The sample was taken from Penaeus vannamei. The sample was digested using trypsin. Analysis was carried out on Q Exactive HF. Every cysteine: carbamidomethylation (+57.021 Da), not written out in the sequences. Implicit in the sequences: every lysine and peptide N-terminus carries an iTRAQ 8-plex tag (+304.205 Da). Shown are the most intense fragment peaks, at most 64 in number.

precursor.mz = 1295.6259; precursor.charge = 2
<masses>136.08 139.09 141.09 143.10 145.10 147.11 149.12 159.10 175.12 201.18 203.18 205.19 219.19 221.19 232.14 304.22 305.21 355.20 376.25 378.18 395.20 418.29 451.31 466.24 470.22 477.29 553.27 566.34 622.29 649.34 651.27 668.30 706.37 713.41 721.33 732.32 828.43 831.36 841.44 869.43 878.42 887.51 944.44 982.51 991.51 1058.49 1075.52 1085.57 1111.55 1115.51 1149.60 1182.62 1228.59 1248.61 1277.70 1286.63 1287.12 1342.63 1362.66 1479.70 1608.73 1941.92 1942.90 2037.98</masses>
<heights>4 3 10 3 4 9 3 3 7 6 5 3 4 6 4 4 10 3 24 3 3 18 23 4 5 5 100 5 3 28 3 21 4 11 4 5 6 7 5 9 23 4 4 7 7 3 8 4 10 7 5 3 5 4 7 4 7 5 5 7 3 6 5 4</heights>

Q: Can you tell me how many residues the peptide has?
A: Length: 21 residues.

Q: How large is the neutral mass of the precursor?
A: First m/z − 1.00728, then × 2: 2589.237 Da.

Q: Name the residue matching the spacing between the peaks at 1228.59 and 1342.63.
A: Subtraction gives 114.04, which matches the residue mass of asparagine (N) (114.04).

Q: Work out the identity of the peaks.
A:
136.08,immonium Y
175.12,y1
232.14,y2
376.25,b1
378.18,y3-NH3
395.20,y3
466.24,y4
477.29,b2
553.27,y5
649.34,b4
651.27,y6-NH3
668.30,y6
706.37,b5
831.36,y7
841.44,a6
869.43,b6
944.44,y8
982.51,b7
1058.49,y9
1111.55,b8
1115.51,y10
1228.59,y11
1248.61,b9
1286.63,prec-H2O 2+
1287.12,prec-NH3 2+
1342.63,y12
1362.66,b10
1479.70,y13
1608.73,y14
1941.92,y17
2037.98,b16

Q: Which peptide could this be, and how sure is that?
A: ATGDGYLEHNLGNIYN[Deamidated]SAYGR
ID confidence: 99%
Other contenders: none

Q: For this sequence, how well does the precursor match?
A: Calculation gives m/z 1295.6274, hence an error of -1.2 ppm.